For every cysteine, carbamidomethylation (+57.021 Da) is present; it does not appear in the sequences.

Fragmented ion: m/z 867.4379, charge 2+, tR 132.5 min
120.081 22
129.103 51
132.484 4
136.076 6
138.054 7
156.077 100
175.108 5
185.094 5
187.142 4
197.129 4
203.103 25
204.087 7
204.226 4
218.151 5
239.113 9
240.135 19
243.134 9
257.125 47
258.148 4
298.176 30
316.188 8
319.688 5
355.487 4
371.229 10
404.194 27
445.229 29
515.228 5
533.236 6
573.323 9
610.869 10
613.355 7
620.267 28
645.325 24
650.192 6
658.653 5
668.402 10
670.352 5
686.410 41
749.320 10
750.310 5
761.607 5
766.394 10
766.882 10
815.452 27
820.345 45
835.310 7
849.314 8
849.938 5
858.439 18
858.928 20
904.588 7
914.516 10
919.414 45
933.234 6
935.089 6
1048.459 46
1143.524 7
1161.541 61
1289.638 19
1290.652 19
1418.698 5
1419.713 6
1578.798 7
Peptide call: TTLEKLEVAESEFTH
Probability correct: 99%
Competing matches: n/a
PTMs: none
Elemental formula: C76H120N18O28
Calculated monoisotopic mass: 1732.8519 Da
Intensity explained: 81%
Bond coverage: 13 of 14
Organism: Homo sapiens
Order not fixed by the main ion series: none
Peaks accounted for: y1+ at 156.08, y10+ at 1161.54, y2+ at 257.13, y9+ at 1048.46, y7+ at 820.35, y8+ at 919.41, b6+ at 686.41, b3-H2O+ at 298.18, b4+ at 445.23, y5+ at 620.27, y3+ at 404.19, b7+ at 815.45, b2+ at 203.10, y11++ at 645.33, imm F at 120.08, prec-NH3++ at 858.93, y11+ M+1 at 1290.65, y11+ at 1289.64, int. EK-H2O at 240.14, prec-H2O++ at 858.44, y6+ at 749.32, b6-H2O+ at 668.40, int. LEK at 371.23, b8+ at 914.52, y13++ at 766.39, b5+ at 573.32, int. LE at 243.13, y2-H2O+ at 239.11, b3+ at 316.19, y10-H2O+ at 1143.52, b14+ at 1578.80, y4+ at 533.24, y12+ M+1 at 1419.71, b2-H2O+ at 185.09, y12+ at 1418.70, y4-H2O+ at 515.23, a2+ at 175.11, int. EK at 258.15

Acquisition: This sample is of Homo sapiens origin. Conditions of this sample: material: glioblastoma cell line cells. Fragmentation = HCD.